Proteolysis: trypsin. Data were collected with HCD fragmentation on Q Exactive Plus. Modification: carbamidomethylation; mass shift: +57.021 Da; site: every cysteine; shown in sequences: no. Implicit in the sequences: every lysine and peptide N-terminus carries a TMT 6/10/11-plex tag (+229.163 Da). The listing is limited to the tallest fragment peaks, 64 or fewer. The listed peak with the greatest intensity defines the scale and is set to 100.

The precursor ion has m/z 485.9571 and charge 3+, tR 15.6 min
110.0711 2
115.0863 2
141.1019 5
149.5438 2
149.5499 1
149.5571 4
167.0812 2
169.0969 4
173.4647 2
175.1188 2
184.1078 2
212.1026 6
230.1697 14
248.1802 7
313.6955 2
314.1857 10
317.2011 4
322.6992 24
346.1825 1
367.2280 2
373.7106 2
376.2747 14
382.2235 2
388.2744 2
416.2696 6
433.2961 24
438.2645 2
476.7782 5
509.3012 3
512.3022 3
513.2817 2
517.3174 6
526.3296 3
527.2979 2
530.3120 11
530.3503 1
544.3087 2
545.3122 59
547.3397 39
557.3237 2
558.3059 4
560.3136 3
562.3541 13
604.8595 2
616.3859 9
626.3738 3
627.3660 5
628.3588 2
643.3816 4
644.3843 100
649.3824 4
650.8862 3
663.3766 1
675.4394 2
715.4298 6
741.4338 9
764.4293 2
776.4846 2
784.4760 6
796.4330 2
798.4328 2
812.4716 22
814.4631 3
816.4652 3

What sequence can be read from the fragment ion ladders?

The precursor, m/z 485.9571 with charge state 3+, has neutral mass 1454.849 Da.

Start at 19.018 (water plus a proton) and follow the y series from the C-terminus:
y1 376.2747: +357.2569 = K(+229.16)
y2 433.2961: +57.0214 = G
y3 547.3397: +114.0436 = N
y5 715.4298: +168.0901 = possibly A + P (order not shown)
The whole peptide (MH+) lies 740.43 above the last y ion, matching a gap, not read here

b ladder from the N-terminus, baseline proton = 1.007:
b1 317.2011: +316.1938 = S with the terminal +229.16
b2 416.2696: +99.0685 = V
b3 545.3122: +129.0426 = E
b4 644.3843: +99.0721 = V
b5 741.4338: +97.0495 = P
b6 812.4716: +71.0378 = A

b 812.4716 plus y 547.3397 differs from the neutral mass plus two protons by 97.05 = P

For the matched peptide, SVEVPAPNGK, the calculated mass is 1454.850 Da.

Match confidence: 99%
Annotated peaks: 141.10 -> internal-PA-CO, 169.10 -> internal-PA, 184.11 -> internal-PN-CO, 212.10 -> internal-PN, 230.17 -> tag ion, 314.19 -> y4-NH3^2+, 317.20 -> b1, 322.70 -> y4^2+, 376.27 -> y1, 388.27 -> a2, 416.27 -> b2, 433.30 -> y2, 517.32 -> a3, 527.30 -> b3-H2O, 530.31 -> y3-NH3, 545.31 -> b3, 547.34 -> y3, 616.39 -> a4, 626.37 -> b4-H2O, 627.37 -> y4-NH3, 644.38 -> b4, 715.43 -> y5, 741.43 -> b5, 784.48 -> a6, 812.47 -> b6